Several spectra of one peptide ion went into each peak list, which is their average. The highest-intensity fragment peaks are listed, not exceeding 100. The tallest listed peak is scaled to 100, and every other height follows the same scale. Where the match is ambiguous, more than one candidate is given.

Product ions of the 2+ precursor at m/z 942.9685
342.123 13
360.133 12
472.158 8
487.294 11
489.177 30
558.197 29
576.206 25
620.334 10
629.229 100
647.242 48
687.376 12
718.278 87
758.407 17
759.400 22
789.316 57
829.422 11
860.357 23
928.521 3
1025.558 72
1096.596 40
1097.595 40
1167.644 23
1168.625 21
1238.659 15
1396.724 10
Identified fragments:
mz,ion
342.123,b3-H2O
360.133,b3
487.294,y4
489.177,b4
558.197,b5-H2O
576.206,b5
629.229,b6-H2O
647.242,b6
687.376,y6
718.278,b7
758.407,y7
789.316,b8
829.422,y8
860.357,b9
928.521,y9
1025.558,y10
1096.596,y11
1097.595,y11 isotope
1167.644,y12
1238.659,y13
1396.724,y15
Match: [Acetyl]-SETESAAAAPVAAAESKPR
ID confidence: 0.99
Runners-up: none
Formula: C78H129N23O31; Calculated mass: 1883.9225 Da; Bonds covered: 12 of 18; Residues the ladder does not order: S1-T3, A14-E15, S16-R19

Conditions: The sample material stems from Zea mays. MS/MS fragmentation: CID.